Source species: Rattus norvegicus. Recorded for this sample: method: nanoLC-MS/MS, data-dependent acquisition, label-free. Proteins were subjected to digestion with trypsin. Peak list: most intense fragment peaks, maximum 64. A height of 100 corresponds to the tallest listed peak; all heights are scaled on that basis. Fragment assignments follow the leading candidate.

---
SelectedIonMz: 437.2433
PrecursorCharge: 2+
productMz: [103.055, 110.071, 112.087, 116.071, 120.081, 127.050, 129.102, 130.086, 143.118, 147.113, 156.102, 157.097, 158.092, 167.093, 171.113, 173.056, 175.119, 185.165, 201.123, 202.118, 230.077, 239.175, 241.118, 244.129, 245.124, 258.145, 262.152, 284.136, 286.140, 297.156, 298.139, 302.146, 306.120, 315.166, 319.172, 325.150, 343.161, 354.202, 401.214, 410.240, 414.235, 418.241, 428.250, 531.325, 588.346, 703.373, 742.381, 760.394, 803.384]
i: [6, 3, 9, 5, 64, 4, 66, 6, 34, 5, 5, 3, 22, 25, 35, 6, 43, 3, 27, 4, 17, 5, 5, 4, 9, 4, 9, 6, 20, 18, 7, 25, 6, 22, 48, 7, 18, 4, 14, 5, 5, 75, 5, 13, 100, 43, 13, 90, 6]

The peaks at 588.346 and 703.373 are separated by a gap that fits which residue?
With a residue mass of 115.027, aspartate (D) matches the gap of 115.027.

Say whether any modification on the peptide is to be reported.
The answer is no.

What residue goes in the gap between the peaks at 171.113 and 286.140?
The distance between the peaks is 115.027, which fits the residue mass of aspartate (D), 115.027.

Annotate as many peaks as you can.
175.12 is y1, 262.15 is y2, 319.17 is y3, 418.24 is y4, 531.33 is y5, 588.35 is y6, 703.37 is y7, 760.39 is y8, 171.11 is b2, 286.14 is b3, 343.16 is b4, 158.09 is y1-NH3, 245.12 is y2-NH3, 302.15 is y3-NH3, 401.21 is y4-NH3, 742.38 is y8-H2O, 325.15 is b4-H2O, 143.12 is a2, 258.15 is a3, 315.17 is a4, 129.10 is int VG-CO, 157.10 is int VG, 173.06 is int GD, 230.08 is int GDG, 244.13 is int VGS, 112.09 is Imm-R-NH3

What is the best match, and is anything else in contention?
LGDGLVGSR (99%)

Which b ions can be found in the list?
b2, b3 and b4.